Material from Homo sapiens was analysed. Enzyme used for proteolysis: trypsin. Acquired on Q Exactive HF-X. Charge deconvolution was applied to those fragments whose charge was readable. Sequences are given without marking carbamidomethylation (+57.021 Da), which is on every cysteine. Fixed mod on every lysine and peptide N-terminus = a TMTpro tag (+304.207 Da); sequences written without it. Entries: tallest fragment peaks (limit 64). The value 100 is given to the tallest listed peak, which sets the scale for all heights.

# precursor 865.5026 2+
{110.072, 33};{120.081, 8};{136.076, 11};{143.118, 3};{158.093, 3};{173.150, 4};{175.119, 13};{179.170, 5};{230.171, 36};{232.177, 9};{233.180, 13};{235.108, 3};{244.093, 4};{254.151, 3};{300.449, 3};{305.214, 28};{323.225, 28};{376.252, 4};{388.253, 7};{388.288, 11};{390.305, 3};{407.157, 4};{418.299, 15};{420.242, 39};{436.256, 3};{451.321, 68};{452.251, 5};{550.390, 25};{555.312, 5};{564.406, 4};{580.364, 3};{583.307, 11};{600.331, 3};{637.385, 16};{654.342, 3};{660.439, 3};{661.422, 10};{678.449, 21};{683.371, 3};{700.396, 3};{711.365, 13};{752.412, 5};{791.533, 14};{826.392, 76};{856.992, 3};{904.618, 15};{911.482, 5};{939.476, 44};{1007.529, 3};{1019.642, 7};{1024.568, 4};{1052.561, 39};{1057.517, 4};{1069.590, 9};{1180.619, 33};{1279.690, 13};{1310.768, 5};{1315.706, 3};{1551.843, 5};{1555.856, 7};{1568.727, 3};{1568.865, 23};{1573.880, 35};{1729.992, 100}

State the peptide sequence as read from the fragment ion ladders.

For precursor m/z 865.5026 and charge 2+: neutral mass 1728.991 Da.

y-ion ladder, read starting at the C-terminus, from H2O plus a proton (19.018):
y1 451.321: +432.303 = K(+304.21)
y2 550.390: +99.069 = V
y3 678.449: +128.059 = Q
y4 791.533: +113.084 = L/I
y5 904.618: +113.085 = L/I
y6 1019.642: +115.024 = D
y8 1310.768: +291.126 = a gap, perhaps Q + Y
From the final y ion to the full peptide (MH+): 419.23 = D with the terminal +304.21

b series (read from the N-terminus; start 1.007, a proton):
b1 420.242: +419.235 = D with the terminal +304.21
b2 583.307: +163.065 = Y
b3 711.365: +128.058 = Q
b4 826.392: +115.027 = D
b5 939.476: +113.084 = L/I
b6 1052.561: +113.085 = L/I
b7 1180.619: +128.058 = Q
b8 1279.690: +99.071 = V
Last b -> MH+ - H2O (whole peptide): 432.30 = K(+304.21)

The spectrum is assigned to DYQDLLQVK, calculated mass 1728.991 Da. These steps cannot tell L from I.

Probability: 0.99
Marked peaks: y1 at 451.321; y2 at 550.390; y3 at 678.449; y4 at 791.533; y5 at 904.618; y6 at 1019.642; y8 at 1310.768; b1 at 420.242; b2 at 583.307; b3 at 711.365; b4 at 826.392; b5 at 939.476; b6 at 1052.561; b7 at 1180.619; b8 at 1279.690; y3-H2O at 660.439; y3-NH3 at 661.422; a2 at 555.312; a3 at 683.371; a5 at 911.482; a6 at 1024.568; parent-NH3^2+ at 856.992; parent at 1729.992; int QD at 244.093; int YQD at 407.157; imm. Y at 136.076; whole tag at 305.214